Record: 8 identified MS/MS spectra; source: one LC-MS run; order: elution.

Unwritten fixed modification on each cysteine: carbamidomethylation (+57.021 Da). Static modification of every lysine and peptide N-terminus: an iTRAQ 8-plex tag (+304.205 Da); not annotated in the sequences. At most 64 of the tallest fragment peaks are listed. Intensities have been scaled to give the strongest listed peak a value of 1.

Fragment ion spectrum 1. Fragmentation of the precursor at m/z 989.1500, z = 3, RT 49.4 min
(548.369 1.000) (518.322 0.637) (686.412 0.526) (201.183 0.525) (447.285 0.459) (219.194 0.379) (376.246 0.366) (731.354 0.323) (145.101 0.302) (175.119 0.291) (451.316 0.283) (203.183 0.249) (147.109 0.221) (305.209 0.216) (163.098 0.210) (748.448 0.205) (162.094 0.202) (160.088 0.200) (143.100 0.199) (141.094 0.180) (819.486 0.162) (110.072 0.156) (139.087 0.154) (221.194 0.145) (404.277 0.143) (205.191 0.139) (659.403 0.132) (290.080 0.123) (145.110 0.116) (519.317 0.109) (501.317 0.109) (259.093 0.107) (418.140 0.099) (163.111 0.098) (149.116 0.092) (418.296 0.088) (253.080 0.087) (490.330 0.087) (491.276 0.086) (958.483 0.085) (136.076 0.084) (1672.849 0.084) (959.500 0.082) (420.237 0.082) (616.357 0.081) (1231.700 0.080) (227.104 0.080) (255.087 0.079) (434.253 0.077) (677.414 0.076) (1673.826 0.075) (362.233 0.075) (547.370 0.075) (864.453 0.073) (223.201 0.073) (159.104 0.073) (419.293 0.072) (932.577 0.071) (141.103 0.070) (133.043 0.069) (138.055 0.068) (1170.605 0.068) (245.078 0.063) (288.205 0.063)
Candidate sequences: {"AAAPAPEEEMDECEQALAAEPK": "very high, 99%"}
Modified residues: only the fixed ones
Formula: C111[13C]14H201N31[15N]2O45S2
Calculated mass: 2964.4306 Da
Matched intensity: 40%
Source protein: Elongation factor 1-gamma (EEF1G, P26641)
Protein's organism: Homo sapiens
Fragment ions:
(548.369 1.000)[y_2] (518.322 0.637)[b_3] (686.412 0.526)[b_5] (201.183 0.525)[none] (447.285 0.459)[b_2] (219.194 0.379)[none] (376.246 0.366)[b_1] (731.354 0.323)[none] (145.101 0.302)[none] (175.119 0.291)[none] (451.316 0.283)[y_1] (203.183 0.249)[none] (147.109 0.221)[none] (305.209 0.216)[whole tag] (163.098 0.210)[none] (748.448 0.205)[y_4] (162.094 0.202)[none] (160.088 0.200)[none] (143.100 0.199)[none] (141.094 0.180)[none] (819.486 0.162)[y_5] (110.072 0.156)[none] (139.087 0.154)[none] (221.194 0.145)[none] (404.277 0.143)[none] (205.191 0.139)[none] (659.403 0.132)[y_3-H2O] (290.080 0.123)[none] (145.110 0.116)[none] (519.317 0.109)[none] (501.317 0.109)[none] (259.093 0.107)[none] (418.140 0.099)[int CEQ] (163.111 0.098)[none] (149.116 0.092)[none] (418.296 0.088)[none] (253.080 0.087)[none] (490.330 0.087)[a_3] (491.276 0.086)[none] (958.483 0.085)[none] (136.076 0.084)[none] (1672.849 0.084)[none] (959.500 0.082)[none] (420.237 0.082)[none] (616.357 0.081)[none] (1231.700 0.080)[none] (227.104 0.080)[none] (255.087 0.079)[none] (434.253 0.077)[none] (677.414 0.076)[y_3] (1673.826 0.075)[none] (362.233 0.075)[none] (547.370 0.075)[none] (864.453 0.073)[none] (223.201 0.073)[none] (159.104 0.073)[none] (419.293 0.072)[a_2] (932.577 0.071)[y_6] (141.103 0.070)[none] (133.043 0.069)[imm. C(cam)] (138.055 0.068)[none] (1170.605 0.068)[none] (245.078 0.063)[none] (288.205 0.063)[none]

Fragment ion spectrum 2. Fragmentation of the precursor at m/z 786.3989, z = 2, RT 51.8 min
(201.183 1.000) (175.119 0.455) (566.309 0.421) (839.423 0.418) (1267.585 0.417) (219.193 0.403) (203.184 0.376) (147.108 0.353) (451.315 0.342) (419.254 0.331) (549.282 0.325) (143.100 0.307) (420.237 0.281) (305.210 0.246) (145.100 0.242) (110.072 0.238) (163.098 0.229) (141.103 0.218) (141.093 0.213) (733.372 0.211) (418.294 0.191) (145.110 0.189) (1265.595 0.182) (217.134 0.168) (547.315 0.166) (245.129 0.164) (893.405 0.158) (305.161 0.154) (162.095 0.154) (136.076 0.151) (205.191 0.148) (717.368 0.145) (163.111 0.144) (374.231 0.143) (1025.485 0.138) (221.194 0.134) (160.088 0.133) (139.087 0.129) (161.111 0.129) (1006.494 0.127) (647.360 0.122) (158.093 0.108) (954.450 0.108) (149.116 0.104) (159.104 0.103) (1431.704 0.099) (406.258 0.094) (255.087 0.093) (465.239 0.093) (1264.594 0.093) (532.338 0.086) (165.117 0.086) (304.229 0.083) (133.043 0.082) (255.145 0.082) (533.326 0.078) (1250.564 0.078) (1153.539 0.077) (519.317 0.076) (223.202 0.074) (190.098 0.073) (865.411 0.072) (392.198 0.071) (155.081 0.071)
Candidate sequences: {"NQADCIPFFR": "very high, 99%"}
Modified residues: only the fixed ones
Formula: C63[13C]7H106N19[15N]O19S
Calculated mass: 1570.7869 Da
Matched intensity: 31%
Source protein: Myeloperoxidase (MPO, P05164)
Protein's organism: Homo sapiens
Fragment ions:
(201.183 1.000)[none] (175.119 0.455)[y_1] (566.309 0.421)[y_4] (839.423 0.418)[y_6] (1267.585 0.417)[none] (219.193 0.403)[none] (203.184 0.376)[none] (147.108 0.353)[none] (451.315 0.342)[none] (419.254 0.331)[b_1] (549.282 0.325)[y_4-NH3] (143.100 0.307)[none] (420.237 0.281)[none] (305.210 0.246)[whole tag] (145.100 0.242)[none] (110.072 0.238)[none] (163.098 0.229)[none] (141.103 0.218)[none] (141.093 0.213)[none] (733.372 0.211)[b_4] (418.294 0.191)[none] (145.110 0.189)[none] (1265.595 0.182)[none] (217.134 0.168)[none] (547.315 0.166)[b_2] (245.129 0.164)[none] (893.405 0.158)[b_5] (305.161 0.154)[y_2-NH3] (162.095 0.154)[none] (136.076 0.151)[none] (205.191 0.148)[none] (717.368 0.145)[none] (163.111 0.144)[none] (374.231 0.143)[none] (1025.485 0.138)[y_8] (221.194 0.134)[none] (160.088 0.133)[none] (139.087 0.129)[none] (161.111 0.129)[none] (1006.494 0.127)[b_6] (647.360 0.122)[none] (158.093 0.108)[y_1-NH3] (954.450 0.108)[y_7] (149.116 0.104)[none] (159.104 0.103)[none] (1431.704 0.099)[none] (406.258 0.094)[none] (255.087 0.093)[none] (465.239 0.093)[none] (1264.594 0.093)[none] (532.338 0.086)[none] (165.117 0.086)[none] (304.229 0.083)[none] (133.043 0.082)[imm. C(cam)] (255.145 0.082)[none] (533.326 0.078)[none] (1250.564 0.078)[none] (1153.539 0.077)[y_9] (519.317 0.076)[a_2] (223.202 0.074)[none] (190.098 0.073)[none] (865.411 0.072)[a_5] (392.198 0.071)[int PFF] (155.081 0.071)[none]

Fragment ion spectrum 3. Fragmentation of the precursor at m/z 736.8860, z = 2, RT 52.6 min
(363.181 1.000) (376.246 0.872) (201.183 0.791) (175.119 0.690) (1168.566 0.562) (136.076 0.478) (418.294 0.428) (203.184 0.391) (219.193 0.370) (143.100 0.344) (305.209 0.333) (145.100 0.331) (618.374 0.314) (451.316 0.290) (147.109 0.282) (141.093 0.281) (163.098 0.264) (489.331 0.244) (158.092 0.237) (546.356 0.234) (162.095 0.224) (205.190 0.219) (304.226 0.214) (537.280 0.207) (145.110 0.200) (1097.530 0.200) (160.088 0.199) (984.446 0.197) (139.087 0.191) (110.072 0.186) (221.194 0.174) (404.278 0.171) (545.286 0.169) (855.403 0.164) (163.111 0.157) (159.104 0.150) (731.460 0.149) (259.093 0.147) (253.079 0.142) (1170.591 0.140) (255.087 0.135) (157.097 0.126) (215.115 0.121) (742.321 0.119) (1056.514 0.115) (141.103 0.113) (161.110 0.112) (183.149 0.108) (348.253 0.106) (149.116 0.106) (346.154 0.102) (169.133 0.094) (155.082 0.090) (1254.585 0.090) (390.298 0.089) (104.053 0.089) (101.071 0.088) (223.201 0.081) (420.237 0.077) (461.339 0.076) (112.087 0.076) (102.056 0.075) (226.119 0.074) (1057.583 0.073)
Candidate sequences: {"AIEIYTDMGR": "very high, 99%"}
Modified residues: only the fixed ones
Formula: C57[13C]7H105N16[15N]O20S
Calculated mass: 1471.7648 Da
Matched intensity: 36%
Source protein: Alpha-soluble NSF attachment protein (NAPA, P54920)
Protein's organism: Homo sapiens
Fragment ions:
(363.181 1.000)[y_3] (376.246 0.872)[b_1] (201.183 0.791)[none] (175.119 0.690)[y_1] (1168.566 0.562)[none] (136.076 0.478)[imm. Y] (418.294 0.428)[none] (203.184 0.391)[none] (219.193 0.370)[none] (143.100 0.344)[none] (305.209 0.333)[none] (145.100 0.331)[none] (618.374 0.314)[b_3] (451.316 0.290)[none] (147.109 0.282)[none] (141.093 0.281)[none] (163.098 0.264)[none] (489.331 0.244)[b_2] (158.092 0.237)[y_1-NH3] (546.356 0.234)[none] (162.095 0.224)[none] (205.190 0.219)[none] (304.226 0.214)[none] (537.280 0.207)[none] (145.110 0.200)[none] (1097.530 0.200)[y_9] (160.088 0.199)[none] (984.446 0.197)[y_8] (139.087 0.191)[none] (110.072 0.186)[none] (221.194 0.174)[none] (404.278 0.171)[none] (545.286 0.169)[none] (855.403 0.164)[y_7] (163.111 0.157)[none] (159.104 0.150)[none] (731.460 0.149)[b_4] (259.093 0.147)[none] (253.079 0.142)[none] (1170.591 0.140)[none] (255.087 0.135)[none] (157.097 0.126)[none] (215.115 0.121)[y_2-NH3] (742.321 0.119)[y_6] (1056.514 0.115)[none] (141.103 0.113)[none] (161.110 0.112)[none] (183.149 0.108)[none] (348.253 0.106)[a_1] (149.116 0.106)[none] (346.154 0.102)[y_3-NH3] (169.133 0.094)[none] (155.082 0.090)[none] (1254.585 0.090)[none] (390.298 0.089)[none] (104.053 0.089)[imm. M] (101.071 0.088)[none] (223.201 0.081)[none] (420.237 0.077)[none] (461.339 0.076)[a_2] (112.087 0.076)[imm. R-NH3] (102.056 0.075)[imm. E] (226.119 0.074)[none] (1057.583 0.073)[none]

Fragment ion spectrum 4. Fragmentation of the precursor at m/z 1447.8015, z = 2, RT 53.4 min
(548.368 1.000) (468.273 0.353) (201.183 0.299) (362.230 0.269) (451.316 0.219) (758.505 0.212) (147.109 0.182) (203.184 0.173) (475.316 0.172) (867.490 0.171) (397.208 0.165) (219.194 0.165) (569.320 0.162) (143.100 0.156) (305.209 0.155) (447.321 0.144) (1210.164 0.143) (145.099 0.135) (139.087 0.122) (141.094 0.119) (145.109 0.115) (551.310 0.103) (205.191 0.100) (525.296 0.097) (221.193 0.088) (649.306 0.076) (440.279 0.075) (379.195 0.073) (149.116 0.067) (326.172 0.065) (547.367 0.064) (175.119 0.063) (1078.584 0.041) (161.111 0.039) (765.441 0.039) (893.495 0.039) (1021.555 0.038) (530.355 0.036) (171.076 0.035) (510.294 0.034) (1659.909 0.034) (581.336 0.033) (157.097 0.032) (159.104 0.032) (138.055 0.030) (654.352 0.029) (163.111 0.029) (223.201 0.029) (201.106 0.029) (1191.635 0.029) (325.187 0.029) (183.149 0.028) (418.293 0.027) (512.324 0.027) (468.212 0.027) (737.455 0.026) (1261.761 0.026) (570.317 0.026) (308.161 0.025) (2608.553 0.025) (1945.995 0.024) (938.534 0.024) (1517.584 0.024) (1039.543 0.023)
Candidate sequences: {"YTPVQQGPVGVNVTYGGDPIPK": "high, 90%"}
Modified residues: only the fixed ones
Formula: C118[13C]14H208N32[15N]2O38
Calculated mass: 2893.5799 Da
Matched intensity: 40%
Source protein: Filamin-A (FLNA, P21333)
Protein's organism: Homo sapiens
Fragment ions:
(548.368 1.000)[y_2] (468.273 0.353)[b_1] (201.183 0.299)[none] (362.230 0.269)[none] (451.316 0.219)[y_1] (758.505 0.212)[y_4] (147.109 0.182)[none] (203.184 0.173)[none] (475.316 0.172)[none] (867.490 0.171)[none] (397.208 0.165)[none] (219.194 0.165)[none] (569.320 0.162)[b_2] (143.100 0.156)[none] (305.209 0.155)[whole tag] (447.321 0.144)[none] (1210.164 0.143)[none] (145.099 0.135)[none] (139.087 0.122)[none] (141.094 0.119)[none] (145.109 0.115)[none] (551.310 0.103)[b_2-H2O] (205.191 0.100)[none] (525.296 0.097)[none] (221.193 0.088)[none] (649.306 0.076)[none] (440.279 0.075)[a_1] (379.195 0.073)[none] (149.116 0.067)[none] (326.172 0.065)[int DPI] (547.367 0.064)[none] (175.119 0.063)[none] (1078.584 0.041)[b_7] (161.111 0.039)[none] (765.441 0.039)[b_4] (893.495 0.039)[b_5] (1021.555 0.038)[b_6] (530.355 0.036)[y_2-H2O] (171.076 0.035)[none] (510.294 0.034)[none] (1659.909 0.034)[none] (581.336 0.033)[none] (157.097 0.032)[none] (159.104 0.032)[none] (138.055 0.030)[none] (654.352 0.029)[none] (163.111 0.029)[none] (223.201 0.029)[none] (201.106 0.029)[none] (1191.635 0.029)[none] (325.187 0.029)[int PVQ] (183.149 0.028)[none] (418.293 0.027)[none] (512.324 0.027)[none] (468.212 0.027)[none] (737.455 0.026)[none] (1261.761 0.026)[none] (570.317 0.026)[none] (308.161 0.025)[none] (2608.553 0.025)[none] (1945.995 0.024)[none] (938.534 0.024)[none] (1517.584 0.024)[none] (1039.543 0.023)[none]

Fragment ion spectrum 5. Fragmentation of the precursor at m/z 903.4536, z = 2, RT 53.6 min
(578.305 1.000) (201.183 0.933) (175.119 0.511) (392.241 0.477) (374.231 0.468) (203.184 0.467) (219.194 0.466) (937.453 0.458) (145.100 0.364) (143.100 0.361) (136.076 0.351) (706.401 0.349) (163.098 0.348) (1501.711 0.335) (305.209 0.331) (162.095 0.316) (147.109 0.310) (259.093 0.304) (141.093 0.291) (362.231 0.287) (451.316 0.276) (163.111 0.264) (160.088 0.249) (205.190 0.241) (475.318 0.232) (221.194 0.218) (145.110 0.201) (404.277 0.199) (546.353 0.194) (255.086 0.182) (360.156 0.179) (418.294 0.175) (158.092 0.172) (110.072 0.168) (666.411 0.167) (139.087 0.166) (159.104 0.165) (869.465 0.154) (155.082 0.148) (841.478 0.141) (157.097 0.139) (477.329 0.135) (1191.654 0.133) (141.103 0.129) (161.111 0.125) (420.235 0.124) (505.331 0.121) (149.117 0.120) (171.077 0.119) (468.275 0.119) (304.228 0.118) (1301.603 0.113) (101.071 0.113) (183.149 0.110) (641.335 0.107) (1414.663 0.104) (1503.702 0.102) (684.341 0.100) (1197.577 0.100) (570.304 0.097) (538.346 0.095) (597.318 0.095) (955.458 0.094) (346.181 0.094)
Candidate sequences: {"SLSNYPFDFQGAR": "very high, 99%"}
Modified residues: only the fixed ones
Formula: C75[13C]7H120N21[15N]O24
Calculated mass: 1804.9051 Da
Matched intensity: 29%
Source protein: Ectonucleoside triphosphate diphosphohydrolase 1 (ENTPD1, P49961)
Protein's organism: Homo sapiens
Fragment ions:
(578.305 1.000)[y_5] (201.183 0.933)[none] (175.119 0.511)[y_1] (392.241 0.477)[b_1] (374.231 0.468)[none] (203.184 0.467)[none] (219.194 0.466)[none] (937.453 0.458)[y_8] (145.100 0.364)[none] (143.100 0.361)[none] (136.076 0.351)[imm. Y] (706.401 0.349)[b_4] (163.098 0.348)[none] (1501.711 0.335)[none] (305.209 0.331)[none] (162.095 0.316)[none] (147.109 0.310)[none] (259.093 0.304)[none] (141.093 0.291)[none] (362.231 0.287)[none] (451.316 0.276)[none] (163.111 0.264)[none] (160.088 0.249)[none] (205.190 0.241)[none] (475.318 0.232)[none] (221.194 0.218)[none] (145.110 0.201)[none] (404.277 0.199)[none] (546.353 0.194)[none] (255.086 0.182)[none] (360.156 0.179)[int PFD] (418.294 0.175)[none] (158.092 0.172)[y_1-NH3] (110.072 0.168)[none] (666.411 0.167)[none] (139.087 0.166)[none] (159.104 0.165)[none] (869.465 0.154)[b_5] (155.082 0.148)[none] (841.478 0.141)[a_5] (157.097 0.139)[none] (477.329 0.135)[a_2] (1191.654 0.133)[none] (141.103 0.129)[none] (161.111 0.125)[none] (420.235 0.124)[none] (505.331 0.121)[b_2] (149.117 0.120)[none] (171.077 0.119)[none] (468.275 0.119)[none] (304.228 0.118)[none] (1301.603 0.113)[y_11] (101.071 0.113)[imm. Q] (183.149 0.110)[none] (641.335 0.107)[none] (1414.663 0.104)[y_12] (1503.702 0.102)[none] (684.341 0.100)[none] (1197.577 0.100)[none] (570.304 0.097)[none] (538.346 0.095)[none] (597.318 0.095)[none] (955.458 0.094)[none] (346.181 0.094)[none]

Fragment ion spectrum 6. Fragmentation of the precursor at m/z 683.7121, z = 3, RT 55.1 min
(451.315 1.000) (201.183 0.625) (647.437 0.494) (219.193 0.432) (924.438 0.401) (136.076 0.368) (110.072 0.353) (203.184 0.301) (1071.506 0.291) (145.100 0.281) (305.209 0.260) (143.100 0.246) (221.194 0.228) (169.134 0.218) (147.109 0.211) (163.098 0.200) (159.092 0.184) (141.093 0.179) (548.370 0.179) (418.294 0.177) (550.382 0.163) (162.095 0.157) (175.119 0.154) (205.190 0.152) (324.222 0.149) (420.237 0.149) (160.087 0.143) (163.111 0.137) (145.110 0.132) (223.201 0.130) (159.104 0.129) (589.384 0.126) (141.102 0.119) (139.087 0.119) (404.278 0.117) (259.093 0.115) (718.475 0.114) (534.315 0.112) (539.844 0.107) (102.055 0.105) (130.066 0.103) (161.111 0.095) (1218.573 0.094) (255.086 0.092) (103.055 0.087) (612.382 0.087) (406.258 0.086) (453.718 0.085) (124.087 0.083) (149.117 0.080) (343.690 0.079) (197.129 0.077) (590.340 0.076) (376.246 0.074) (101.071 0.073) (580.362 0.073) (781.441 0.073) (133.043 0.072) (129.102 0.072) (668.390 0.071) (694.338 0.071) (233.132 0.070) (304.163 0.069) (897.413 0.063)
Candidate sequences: {"TQCTEFFLAPVK": "very high, 99%"}
Modified residues: only the fixed ones
Formula: C80[13C]14H149N21[15N]2O25S
Calculated mass: 2048.1226 Da
Matched intensity: 31%
Source protein: Synaptopodin-2 (SYNPO2, Q9UMS6)
Protein's organism: Homo sapiens
Fragment ions:
(451.315 1.000)[y_1] (201.183 0.625)[none] (647.437 0.494)[y_3] (219.193 0.432)[none] (924.438 0.401)[b_5] (136.076 0.368)[none] (110.072 0.353)[none] (203.184 0.301)[none] (1071.506 0.291)[b_6] (145.100 0.281)[none] (305.209 0.260)[whole tag] (143.100 0.246)[none] (221.194 0.228)[none] (169.134 0.218)[none] (147.109 0.211)[none] (163.098 0.200)[none] (159.092 0.184)[none] (141.093 0.179)[none] (548.370 0.179)[none] (418.294 0.177)[none] (550.382 0.163)[y_2] (162.095 0.157)[none] (175.119 0.154)[none] (205.190 0.152)[none] (324.222 0.149)[y_3++] (420.237 0.149)[none] (160.087 0.143)[none] (163.111 0.137)[none] (145.110 0.132)[none] (223.201 0.130)[none] (159.104 0.129)[none] (589.384 0.126)[none] (141.102 0.119)[none] (139.087 0.119)[none] (404.278 0.117)[none] (259.093 0.115)[none] (718.475 0.114)[y_4] (534.315 0.112)[b_2] (539.844 0.107)[none] (102.055 0.105)[imm. E] (130.066 0.103)[none] (161.111 0.095)[none] (1218.573 0.094)[b_7] (255.086 0.092)[none] (103.055 0.087)[none] (612.382 0.087)[none] (406.258 0.086)[b_1] (453.718 0.085)[none] (124.087 0.083)[none] (149.117 0.080)[none] (343.690 0.079)[none] (197.129 0.077)[none] (590.340 0.076)[none] (376.246 0.074)[none] (101.071 0.073)[imm. Q] (580.362 0.073)[none] (781.441 0.073)[none] (133.043 0.072)[imm. C(cam)] (129.102 0.072)[none] (668.390 0.071)[none] (694.338 0.071)[b_3] (233.132 0.070)[none] (304.163 0.069)[none] (897.413 0.063)[none]

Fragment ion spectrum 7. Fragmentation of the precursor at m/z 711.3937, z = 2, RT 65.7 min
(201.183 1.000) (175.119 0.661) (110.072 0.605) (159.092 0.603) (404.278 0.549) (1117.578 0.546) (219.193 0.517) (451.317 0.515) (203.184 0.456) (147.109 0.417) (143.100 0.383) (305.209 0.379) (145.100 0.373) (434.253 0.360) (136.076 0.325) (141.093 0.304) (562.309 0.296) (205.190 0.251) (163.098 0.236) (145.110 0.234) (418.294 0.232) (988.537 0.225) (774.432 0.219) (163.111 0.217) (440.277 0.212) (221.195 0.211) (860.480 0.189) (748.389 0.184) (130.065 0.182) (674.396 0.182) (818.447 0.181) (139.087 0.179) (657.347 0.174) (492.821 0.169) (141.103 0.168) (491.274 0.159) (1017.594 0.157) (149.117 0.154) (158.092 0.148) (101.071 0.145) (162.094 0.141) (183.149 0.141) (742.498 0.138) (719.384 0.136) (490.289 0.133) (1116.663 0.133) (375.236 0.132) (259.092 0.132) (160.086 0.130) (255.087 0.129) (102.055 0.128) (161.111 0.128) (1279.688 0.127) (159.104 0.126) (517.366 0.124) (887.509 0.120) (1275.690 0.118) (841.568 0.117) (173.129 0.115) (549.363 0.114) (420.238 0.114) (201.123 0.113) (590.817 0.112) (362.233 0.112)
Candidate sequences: {"EQWWLSLR": "high, 95%"}
Modified residues: only the fixed ones
Formula: C60[13C]7H100N17[15N]O16
Calculated mass: 1420.7770 Da
Matched intensity: 24%
Source protein: ATP-dependent 6-phosphofructokinase, liver type (PFKL, P17858)
Protein's organism: Homo sapiens
Fragment ions:
(201.183 1.000)[none] (175.119 0.661)[y_1] (110.072 0.605)[none] (159.092 0.603)[imm. W] (404.278 0.549)[none] (1117.578 0.546)[b_6-NH3] (219.193 0.517)[none] (451.317 0.515)[none] (203.184 0.456)[none] (147.109 0.417)[none] (143.100 0.383)[none] (305.209 0.379)[none] (145.100 0.373)[none] (434.253 0.360)[b_1] (136.076 0.325)[none] (141.093 0.304)[none] (562.309 0.296)[b_2] (205.190 0.251)[none] (163.098 0.236)[none] (145.110 0.234)[none] (418.294 0.232)[none] (988.537 0.225)[y_7] (774.432 0.219)[none] (163.111 0.217)[none] (440.277 0.212)[none] (221.195 0.211)[none] (860.480 0.189)[y_6] (748.389 0.184)[b_3] (130.065 0.182)[none] (674.396 0.182)[y_5] (818.447 0.181)[none] (139.087 0.179)[none] (657.347 0.174)[none] (492.821 0.169)[none] (141.103 0.168)[none] (491.274 0.159)[none] (1017.594 0.157)[none] (149.117 0.154)[none] (158.092 0.148)[y_1-NH3] (101.071 0.145)[imm. Q] (162.094 0.141)[none] (183.149 0.141)[none] (742.498 0.138)[none] (719.384 0.136)[none] (490.289 0.133)[none] (1116.663 0.133)[none] (375.236 0.132)[y_3] (259.092 0.132)[none] (160.086 0.130)[none] (255.087 0.129)[none] (102.055 0.128)[imm. E] (161.111 0.128)[none] (1279.688 0.127)[none] (159.104 0.126)[none] (517.366 0.124)[none] (887.509 0.120)[none] (1275.690 0.118)[none] (841.568 0.117)[none] (173.129 0.115)[none] (549.363 0.114)[none] (420.238 0.114)[none] (201.123 0.113)[none] (590.817 0.112)[none] (362.233 0.112)[none]

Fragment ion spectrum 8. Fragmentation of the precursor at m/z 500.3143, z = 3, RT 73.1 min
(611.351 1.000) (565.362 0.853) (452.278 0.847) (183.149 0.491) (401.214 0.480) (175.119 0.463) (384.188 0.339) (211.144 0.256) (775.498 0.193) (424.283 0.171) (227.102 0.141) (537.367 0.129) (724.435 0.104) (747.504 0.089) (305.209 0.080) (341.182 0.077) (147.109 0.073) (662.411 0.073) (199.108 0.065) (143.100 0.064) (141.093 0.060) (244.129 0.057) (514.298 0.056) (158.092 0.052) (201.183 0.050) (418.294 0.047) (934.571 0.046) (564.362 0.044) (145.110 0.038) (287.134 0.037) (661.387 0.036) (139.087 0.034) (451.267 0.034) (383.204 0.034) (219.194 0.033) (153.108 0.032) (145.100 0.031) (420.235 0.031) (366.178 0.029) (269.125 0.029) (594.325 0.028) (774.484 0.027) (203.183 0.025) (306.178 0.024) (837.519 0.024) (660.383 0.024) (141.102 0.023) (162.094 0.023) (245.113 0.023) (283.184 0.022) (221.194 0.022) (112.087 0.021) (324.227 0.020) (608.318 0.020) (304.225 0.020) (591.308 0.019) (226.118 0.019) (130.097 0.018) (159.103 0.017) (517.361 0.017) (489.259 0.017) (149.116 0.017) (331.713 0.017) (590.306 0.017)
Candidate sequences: {"FIPLIPIPER": "very high, 99%"}
Modified residues: only the fixed ones
Formula: C66[13C]7H119N16[15N]O16
Calculated mass: 1497.9226 Da
Matched intensity: 83%
Source protein: Contactin-1 (CNTN1, Q12860)
Protein's organism: Homo sapiens
Fragment ions:
(611.351 1.000)[y_5] (565.362 0.853)[b_2] (452.278 0.847)[b_1] (183.149 0.491)[int IP-CO] (401.214 0.480)[y_3] (175.119 0.463)[y_1] (384.188 0.339)[y_3-NH3] (211.144 0.256)[int IP] (775.498 0.193)[b_4] (424.283 0.171)[a_1] (227.102 0.141)[int PE] (537.367 0.129)[a_2] (724.435 0.104)[y_6] (747.504 0.089)[a_4] (305.209 0.080)[none] (341.182 0.077)[none] (147.109 0.073)[none] (662.411 0.073)[b_3] (199.108 0.065)[int PE-CO] (143.100 0.064)[none] (141.093 0.060)[none] (244.129 0.057)[none] (514.298 0.056)[y_4] (158.092 0.052)[y_1-NH3] (201.183 0.050)[none] (418.294 0.047)[none] (934.571 0.046)[y_8] (564.362 0.044)[none] (145.110 0.038)[none] (287.134 0.037)[y_2-NH3] (661.387 0.036)[none] (139.087 0.034)[none] (451.267 0.034)[none] (383.204 0.034)[y_3-H2O] (219.194 0.033)[none] (153.108 0.032)[none] (145.100 0.031)[none] (420.235 0.031)[none] (366.178 0.029)[none] (269.125 0.029)[none] (594.325 0.028)[y_5-NH3] (774.484 0.027)[none] (203.183 0.025)[none] (306.178 0.024)[y_5++] (837.519 0.024)[y_7] (660.383 0.024)[none] (141.102 0.023)[none] (162.094 0.023)[none] (245.113 0.023)[none] (283.184 0.022)[none] (221.194 0.022)[none] (112.087 0.021)[imm. R-NH3] (324.227 0.020)[int IPL] (608.318 0.020)[none] (304.225 0.020)[none] (591.308 0.019)[none] (226.118 0.019)[none] (130.097 0.018)[none] (159.103 0.017)[none] (517.361 0.017)[none] (489.259 0.017)[none] (149.116 0.017)[none] (331.713 0.017)[none] (590.306 0.017)[none]

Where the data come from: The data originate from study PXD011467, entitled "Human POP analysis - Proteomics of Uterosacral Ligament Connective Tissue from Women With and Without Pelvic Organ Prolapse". The origin of the sample is Homo sapiens. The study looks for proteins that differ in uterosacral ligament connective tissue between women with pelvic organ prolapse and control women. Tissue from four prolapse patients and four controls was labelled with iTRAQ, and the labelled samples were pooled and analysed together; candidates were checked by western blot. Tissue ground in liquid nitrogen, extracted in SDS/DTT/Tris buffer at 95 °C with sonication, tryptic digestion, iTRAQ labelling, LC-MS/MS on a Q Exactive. The sample: material: uterosacral ligament connective tissue. Digestion of the proteins employed trypsin. Spectra from Q Exactive.